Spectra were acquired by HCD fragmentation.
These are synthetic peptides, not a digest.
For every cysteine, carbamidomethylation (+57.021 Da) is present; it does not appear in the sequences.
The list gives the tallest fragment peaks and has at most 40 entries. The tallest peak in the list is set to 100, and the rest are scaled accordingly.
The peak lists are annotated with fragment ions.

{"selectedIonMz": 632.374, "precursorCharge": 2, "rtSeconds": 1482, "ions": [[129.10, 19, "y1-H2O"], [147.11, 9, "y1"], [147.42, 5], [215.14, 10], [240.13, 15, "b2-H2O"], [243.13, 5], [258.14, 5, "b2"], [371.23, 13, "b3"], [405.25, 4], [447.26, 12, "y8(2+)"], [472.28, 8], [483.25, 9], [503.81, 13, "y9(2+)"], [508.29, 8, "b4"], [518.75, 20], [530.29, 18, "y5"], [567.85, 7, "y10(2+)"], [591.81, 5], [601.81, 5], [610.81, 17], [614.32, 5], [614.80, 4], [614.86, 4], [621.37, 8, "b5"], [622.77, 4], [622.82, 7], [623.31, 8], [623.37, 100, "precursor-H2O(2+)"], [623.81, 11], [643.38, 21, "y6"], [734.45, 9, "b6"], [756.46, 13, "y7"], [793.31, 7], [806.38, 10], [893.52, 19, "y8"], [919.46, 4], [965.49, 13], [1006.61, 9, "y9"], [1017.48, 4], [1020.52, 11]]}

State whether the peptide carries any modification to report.
No, none to report.

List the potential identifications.
EKIHILPTNAK
P(correct): 0.99
Not ruled out: none in contention

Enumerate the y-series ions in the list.
y1, y5, y6, y7, y8, y9 and y10.

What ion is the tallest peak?
The ion precursor-H2O(2+) accounts for m/z 623.37: the whole peptide after loss of water.

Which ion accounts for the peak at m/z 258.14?
Assignment for m/z 258.14: b2, i.e. the first 2 residues (EK), charge 1+.